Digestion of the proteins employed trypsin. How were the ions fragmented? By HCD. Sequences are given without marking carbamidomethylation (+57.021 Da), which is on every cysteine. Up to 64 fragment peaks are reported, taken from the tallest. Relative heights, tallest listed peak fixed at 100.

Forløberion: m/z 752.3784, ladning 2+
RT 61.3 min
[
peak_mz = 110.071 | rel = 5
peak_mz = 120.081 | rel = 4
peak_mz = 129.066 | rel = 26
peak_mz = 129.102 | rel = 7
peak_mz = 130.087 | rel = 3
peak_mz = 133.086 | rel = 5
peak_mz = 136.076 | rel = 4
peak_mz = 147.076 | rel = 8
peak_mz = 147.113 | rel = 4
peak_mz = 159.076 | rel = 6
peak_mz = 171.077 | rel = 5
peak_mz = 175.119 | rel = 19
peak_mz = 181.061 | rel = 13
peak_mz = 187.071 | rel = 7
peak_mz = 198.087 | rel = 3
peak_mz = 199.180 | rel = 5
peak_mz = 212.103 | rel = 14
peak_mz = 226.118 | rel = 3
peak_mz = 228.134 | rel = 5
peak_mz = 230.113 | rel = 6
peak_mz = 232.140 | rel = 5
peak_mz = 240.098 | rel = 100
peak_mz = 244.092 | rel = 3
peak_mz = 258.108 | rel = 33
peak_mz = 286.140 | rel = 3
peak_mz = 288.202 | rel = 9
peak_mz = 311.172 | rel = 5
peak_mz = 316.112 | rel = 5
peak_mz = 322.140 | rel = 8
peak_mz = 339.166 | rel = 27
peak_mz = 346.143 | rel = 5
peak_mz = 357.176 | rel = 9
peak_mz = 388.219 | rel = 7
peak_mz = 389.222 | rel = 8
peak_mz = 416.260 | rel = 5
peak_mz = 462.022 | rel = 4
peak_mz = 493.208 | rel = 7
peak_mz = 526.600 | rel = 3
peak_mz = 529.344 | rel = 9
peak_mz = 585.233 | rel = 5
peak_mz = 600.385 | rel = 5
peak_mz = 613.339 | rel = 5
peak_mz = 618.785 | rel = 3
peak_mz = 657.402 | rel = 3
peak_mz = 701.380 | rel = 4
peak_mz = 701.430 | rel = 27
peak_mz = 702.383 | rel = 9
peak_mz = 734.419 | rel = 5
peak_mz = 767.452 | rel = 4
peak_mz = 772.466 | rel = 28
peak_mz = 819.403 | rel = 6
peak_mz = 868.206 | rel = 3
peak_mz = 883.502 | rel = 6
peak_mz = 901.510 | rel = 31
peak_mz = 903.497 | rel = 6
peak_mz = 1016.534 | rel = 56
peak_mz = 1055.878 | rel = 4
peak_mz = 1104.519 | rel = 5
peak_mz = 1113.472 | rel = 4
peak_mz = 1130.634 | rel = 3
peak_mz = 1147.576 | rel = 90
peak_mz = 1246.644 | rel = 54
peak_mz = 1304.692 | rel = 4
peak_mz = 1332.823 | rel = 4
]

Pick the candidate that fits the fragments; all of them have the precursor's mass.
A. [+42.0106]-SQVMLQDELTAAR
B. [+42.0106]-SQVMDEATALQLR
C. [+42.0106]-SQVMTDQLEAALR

B
Matched b and y fragment ions: 6 for A, 13 for B and 7 for C.

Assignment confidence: 99%
Assigned peaks: 175.119 [y(1)] | 288.202 [y(2)] | 416.260 [y(3)] | 529.344 [y(4)] | 600.385 [y(5)] | 701.430 [y(6)] | 772.466 [y(7)] | 901.510 [y(8)] | 1016.534 [y(9)] | 1147.576 [y(10)] | 1246.644 [y(11)] | 258.108 [b(2)] | 357.176 [b(3)] | 883.502 [y(8)-H2O] | 240.098 [b(2)-H2O] | 339.166 [b(3)-H2O] | 585.233 [b(5)-H2O] | 230.113 [a(2)] | 228.134 [int QV] | 316.112 [int DEA] | 346.143 [int VMD]